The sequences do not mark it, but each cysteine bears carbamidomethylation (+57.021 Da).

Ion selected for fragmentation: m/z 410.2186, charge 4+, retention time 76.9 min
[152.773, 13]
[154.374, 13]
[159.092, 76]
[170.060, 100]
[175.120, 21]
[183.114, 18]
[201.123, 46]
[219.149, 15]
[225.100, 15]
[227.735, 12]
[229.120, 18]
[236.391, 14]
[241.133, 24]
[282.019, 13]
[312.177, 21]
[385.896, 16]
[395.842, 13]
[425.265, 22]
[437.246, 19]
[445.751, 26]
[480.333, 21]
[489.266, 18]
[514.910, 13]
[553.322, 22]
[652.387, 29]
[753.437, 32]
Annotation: 175.120: y1 | 312.177: y2 | 425.265: y3 | 553.322: y4 | 652.387: y5 | 753.437: y6 | 445.751: y7²⁺ | 489.266: y8²⁺ | 437.246: y7-NH3²⁺ | 183.114: internal-TV-H2O | 201.123: internal-TV | 225.100: internal-SH | 229.120: internal-VE | 159.092: imm. W
Rank 1: WVEVFSHTVQLHR - very high
Precursor mass error: -1.3 ppm
Share of listed intensity explained: 59%
Protein: ATP-dependent helicase (yoaA, Q1LP05)
Residues: 450-462
Species: Cupriavidus metallidurans
Measured neutral mass: 1636.845 Da
Order taken from the database: W1-F5

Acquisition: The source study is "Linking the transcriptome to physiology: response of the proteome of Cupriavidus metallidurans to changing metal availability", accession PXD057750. Sample source (organism): Cupriavidus metallidurans CH34. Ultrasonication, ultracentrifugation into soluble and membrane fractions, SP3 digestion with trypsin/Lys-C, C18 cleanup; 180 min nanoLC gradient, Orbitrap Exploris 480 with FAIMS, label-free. Sample details: medium: Tris-buffered mineral salt medium with sodium gluconate. Proteins were subjected to digestion with trypsin. Instrument = Orbitrap Exploris 480; fragmentation = HCD.